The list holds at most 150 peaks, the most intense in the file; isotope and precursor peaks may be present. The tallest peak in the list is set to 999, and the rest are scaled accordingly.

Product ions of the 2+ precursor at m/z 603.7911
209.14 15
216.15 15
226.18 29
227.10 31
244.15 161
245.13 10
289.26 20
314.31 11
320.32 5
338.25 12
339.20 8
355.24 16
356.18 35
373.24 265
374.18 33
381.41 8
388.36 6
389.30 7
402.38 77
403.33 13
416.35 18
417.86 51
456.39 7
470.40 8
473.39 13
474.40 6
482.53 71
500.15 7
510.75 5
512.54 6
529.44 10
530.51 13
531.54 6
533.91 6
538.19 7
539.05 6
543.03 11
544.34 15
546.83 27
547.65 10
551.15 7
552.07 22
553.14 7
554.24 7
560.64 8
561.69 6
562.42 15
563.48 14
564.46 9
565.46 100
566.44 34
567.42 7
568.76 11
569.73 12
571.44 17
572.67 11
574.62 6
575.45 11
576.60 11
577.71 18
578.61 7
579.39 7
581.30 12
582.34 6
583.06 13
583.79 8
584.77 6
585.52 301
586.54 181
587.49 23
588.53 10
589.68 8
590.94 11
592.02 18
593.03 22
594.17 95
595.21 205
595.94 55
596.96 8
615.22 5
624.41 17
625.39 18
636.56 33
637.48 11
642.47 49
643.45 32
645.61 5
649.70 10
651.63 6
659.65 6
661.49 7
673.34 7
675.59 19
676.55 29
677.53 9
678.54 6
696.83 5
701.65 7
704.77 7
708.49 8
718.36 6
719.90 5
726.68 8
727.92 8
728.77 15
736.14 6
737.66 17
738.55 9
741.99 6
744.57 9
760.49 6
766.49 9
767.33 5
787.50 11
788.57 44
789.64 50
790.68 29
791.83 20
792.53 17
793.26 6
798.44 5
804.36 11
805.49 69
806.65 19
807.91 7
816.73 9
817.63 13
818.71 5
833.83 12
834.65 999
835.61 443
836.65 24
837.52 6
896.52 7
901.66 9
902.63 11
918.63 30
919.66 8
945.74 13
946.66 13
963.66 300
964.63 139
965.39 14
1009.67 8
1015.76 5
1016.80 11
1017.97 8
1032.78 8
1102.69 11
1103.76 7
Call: NEEPTAYLNR (confident)
Mods: none; Elemental formula: C51H79N15O19; Calculated mass: 1205.5677 Da; Precursor mass error: -0.0 ppm; Bond coverage: 7 of 9; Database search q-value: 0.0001
Peak identities:
226.18 b2-18
227.10 b2-17
244.15 b2
289.26 y2
356.18 b3-17
373.24 b3
374.18 b3 13C
402.38 y3
403.33 y3 13C
417.86 y7^2
482.53 y8^2
546.83 y9^2
565.46 y4
566.44 y4 13C
595.21 precursor-18^2
636.56 y5
637.48 y5 13C
642.47 b6
788.57 b7-17
805.49 b7
806.65 b7 13C
834.65 y7
835.61 y7 13C
918.63 b8
919.66 b8 13C
963.66 y8
964.63 y8 13C

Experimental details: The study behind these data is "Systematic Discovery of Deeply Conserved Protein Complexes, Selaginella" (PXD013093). This sample is of Selaginella moellendorffii origin. Sample details: run type: fraction series; material: green tissue; extract: native protein extract, size exclusion chromatography; fraction: SEC fraction 26. Protease for the digest: trypsin. Run on Orbitrap Fusion Lumos. MS2 resolution: low (0.5 m/z tolerance).